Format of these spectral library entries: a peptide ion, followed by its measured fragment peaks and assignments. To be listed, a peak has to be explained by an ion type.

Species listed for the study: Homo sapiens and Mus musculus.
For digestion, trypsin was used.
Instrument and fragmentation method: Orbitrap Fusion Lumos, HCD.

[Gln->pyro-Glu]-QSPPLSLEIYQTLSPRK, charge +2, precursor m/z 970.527
1234.6764, 745 y10
1105.6381, 493 y9
992.5519, 999 y8
835.4194, 451 b8
829.4899, 477 y7
706.3719, 464 b7
701.4308, 482 y6
593.2935, 662 b6
575.2818, 487 b6-H2O
506.2614, 686 b5
487.2998, 746 y4
478.2669, 602 a5
400.2671, 681 y3
393.1769, 870 b4
296.1242, 920 b3
ID confidence: 0.99

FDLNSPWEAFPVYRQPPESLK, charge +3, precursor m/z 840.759
1660.8657, 86 y14
1531.8236, 128 y13
1460.7861, 185 y12
1313.7200, 754 y11
1117.5988, 79 y9
1073.0411, 247 y18^2+
1064.5312, 136 y18-NH3^2+
1016.5212, 518 y17^2+ 13C
1016.0208, 361 y17^2+
972.5040, 999 y16^2+
923.9772, 229 y15^2+
830.9384, 238 y14^2+
766.4174, 212 y13^2+
730.8983, 168 y12^2+
670.3774, 217 y6
657.3646, 217 y11^2+
631.2876, 103 int. PWEAF
577.2618, 130 b5
490.2298, 79 b4
484.2195, 188 int. PWEA
413.1822, 153 int. PWE
376.1869, 96 b3
347.2291, 85 y3
315.1666, 82 int. LNS
284.1395, 160 int. PW
263.1028, 430 b2
256.1446, 104 int. PW-CO
235.1078, 185 a2
228.1343, 95 int. LN
202.0822, 77 int. NS
ID confidence: 0.99

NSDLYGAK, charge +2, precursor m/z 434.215
753.3770, 578 y7
666.3453, 620 y6
551.3187, 671 y5
438.2348, 999 y4
275.1717, 772 y3
258.1451, 280 y3-NH3
218.1501, 156 y2
202.0822, 196 b2
201.1234, 179 y2-NH3
174.0875, 280 a2
147.1129, 486 y1
ID confidence: 0.99